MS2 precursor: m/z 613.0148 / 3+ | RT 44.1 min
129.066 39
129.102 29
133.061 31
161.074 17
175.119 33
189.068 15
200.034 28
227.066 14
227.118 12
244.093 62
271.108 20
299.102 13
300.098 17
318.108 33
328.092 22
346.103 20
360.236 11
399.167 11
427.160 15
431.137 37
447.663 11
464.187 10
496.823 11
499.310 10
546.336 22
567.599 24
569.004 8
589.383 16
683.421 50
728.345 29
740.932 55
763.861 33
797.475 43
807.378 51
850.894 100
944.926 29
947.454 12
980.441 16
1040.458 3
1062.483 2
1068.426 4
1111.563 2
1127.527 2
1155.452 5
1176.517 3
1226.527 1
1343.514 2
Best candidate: DQLDSTGKPLVALPARR - highly likely
Modifications: none; Calculated monoisotopic mass: 1836.0217 Da; Precursor mass error: +0.4 ppm; Intensity explained: 24%; Bonds covered: 6 of 16; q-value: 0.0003; Species: Mus musculus; Observed mass: 1836.023 Da; Residues the ladder does not order: D1-Q2, D4-T6, G7-K8, P9-L13, P14-R16
Labelled peaks:
y1: 175.119
b2-NH3: 227.066
b2: 244.093
y9^2: 496.823
y4: 499.310
y11^2: 589.383
y14^2: 740.932
y15^2: 797.475

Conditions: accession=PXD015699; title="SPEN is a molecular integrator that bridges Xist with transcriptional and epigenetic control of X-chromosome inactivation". Sample: Mus musculus. The sample: material: nuclear extract; extract: GFP-trap immunoprecipitate. The digest was prepared with trypsin. Instrument used: Q Exactive HF-X. Fragmentation used: HCD.